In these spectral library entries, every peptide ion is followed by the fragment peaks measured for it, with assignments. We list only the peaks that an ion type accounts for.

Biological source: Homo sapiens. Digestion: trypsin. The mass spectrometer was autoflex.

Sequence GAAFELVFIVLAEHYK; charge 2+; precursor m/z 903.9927
200.100,"20" b3 | 390.200,"17" internal FEL | 419.194,"14" internal AAFE | 448.219,"23" a5 | 476.216,"16" b5
571.293,"21" b6-H2O | 589.297,"65" b6 | 647.311,"34" y5 | 688.374,"16" b7 | 730.900,"22" y12++
760.396,"32" y6 | 835.439,"36" b8 | 859.468,"27" y7 | 1119.636,"100" y9 | 1218.668,"23" y10
Probability: 0.99

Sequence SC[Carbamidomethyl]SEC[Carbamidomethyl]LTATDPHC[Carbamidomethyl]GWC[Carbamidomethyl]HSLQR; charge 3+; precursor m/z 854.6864
640.341,"16" y5 | 719.312,"100" y11++ | 737.251,"30" b6 | 776.819,"41" y12++ | 788.781,"19" b14++
818.842,"23" y13-NH3++ | 820.287,"10" b7-H2O | 827.354,"18" y13++ | 848.673,"39" prec-H2O+++ | 862.880,"16" y14++
891.333,"13" b8-H2O | 913.403,"14" y15++ | 969.928,"59" y16++ | 1010.375,"12" b9 | 1049.953,"45" y17++
1114.484,"34" y18++ | 1125.422,"33" b10
Probability: 0.99

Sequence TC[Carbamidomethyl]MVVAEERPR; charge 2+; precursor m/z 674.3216
492.193,"36" b4 | 540.284,"47" y4-NH3 | 591.250,"45" b5 | 623.794,"78" y10++ | 686.351,"22" y5
740.370,"33" y6-NH3 | 757.390,"100" y6 | 839.433,"53" y7-NH3 | 856.473,"29" y7 | 955.532,"21" y8
Probability: 0.98